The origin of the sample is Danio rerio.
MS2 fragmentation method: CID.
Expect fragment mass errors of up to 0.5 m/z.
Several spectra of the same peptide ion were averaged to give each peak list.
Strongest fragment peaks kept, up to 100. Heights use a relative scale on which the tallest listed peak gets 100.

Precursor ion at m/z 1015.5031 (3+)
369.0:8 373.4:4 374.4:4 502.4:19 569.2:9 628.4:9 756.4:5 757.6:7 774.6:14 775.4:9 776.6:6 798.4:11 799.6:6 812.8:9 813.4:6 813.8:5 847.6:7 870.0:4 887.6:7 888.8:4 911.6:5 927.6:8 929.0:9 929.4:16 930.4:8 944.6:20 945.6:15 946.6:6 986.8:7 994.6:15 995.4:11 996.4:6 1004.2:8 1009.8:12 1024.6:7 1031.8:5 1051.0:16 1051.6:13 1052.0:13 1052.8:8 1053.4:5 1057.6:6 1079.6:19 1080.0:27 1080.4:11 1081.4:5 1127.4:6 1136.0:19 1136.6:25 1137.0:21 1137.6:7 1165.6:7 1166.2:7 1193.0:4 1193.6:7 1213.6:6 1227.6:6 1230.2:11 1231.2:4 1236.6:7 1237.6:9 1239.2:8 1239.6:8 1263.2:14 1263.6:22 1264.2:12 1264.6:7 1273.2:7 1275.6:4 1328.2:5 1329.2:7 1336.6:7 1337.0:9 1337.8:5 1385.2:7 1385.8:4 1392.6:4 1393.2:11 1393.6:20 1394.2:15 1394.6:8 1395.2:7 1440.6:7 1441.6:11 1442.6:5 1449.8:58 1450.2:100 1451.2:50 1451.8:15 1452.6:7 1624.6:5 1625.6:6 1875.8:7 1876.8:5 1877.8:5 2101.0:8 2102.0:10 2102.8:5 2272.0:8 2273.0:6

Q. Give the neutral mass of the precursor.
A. 3043.487 Da, found by subtracting 1.00728 from the m/z and multiplying the difference by 3.

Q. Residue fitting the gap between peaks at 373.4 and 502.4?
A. A gap of 129.0 fits glutamate (E), residue mass 129.0.

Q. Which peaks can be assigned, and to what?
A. 373.4 (y3), 502.4 (y4), 774.6 (y7), 887.6 (y8), 944.6 (y9), 1057.6 (y10), 369.0 (b3), 569.2 (b5), 1624.6 (b15), 812.8 (b15++), 994.6 (b18++), 2101.0 (b19), 1051.0 (b19++), 1079.6 (b20++), 1136.0 (b21++), 1236.6 (b23++), 1337.0 (b25++), 1393.6 (b26++), 1449.8 (b27++), 927.6 (y9-NH3), 847.6 (b16-H2O++), 929.0 (b17-H2O++), 1227.6 (b23-H2O++), 1263.2 (b24-H2O++), 1394.2 (y26-H2O++ or y26-NH3++), 1009.8 (p-H2O+++), 775.4 (y7 isotope), 945.6 (y9 isotope), 1625.6 (b15 isotope), 2102.0 (b19 isotope)

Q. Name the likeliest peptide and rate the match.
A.
* E[Glu->pyro-Glu]EQAEPDGTEEADKISYLLGLNSAELLK	confident

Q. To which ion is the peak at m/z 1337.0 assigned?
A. m/z: 1337.0 | Ion: b25++ | Description: the first 25 residues (EEQAEPDGTEEADKISYLLGLNSAE), charge 2+

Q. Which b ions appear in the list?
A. b3, b5, b15, b18, b19, b20, b21, b23, b25, b26 and b27.

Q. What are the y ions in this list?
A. y3, y4, y7, y8, y9 and y10.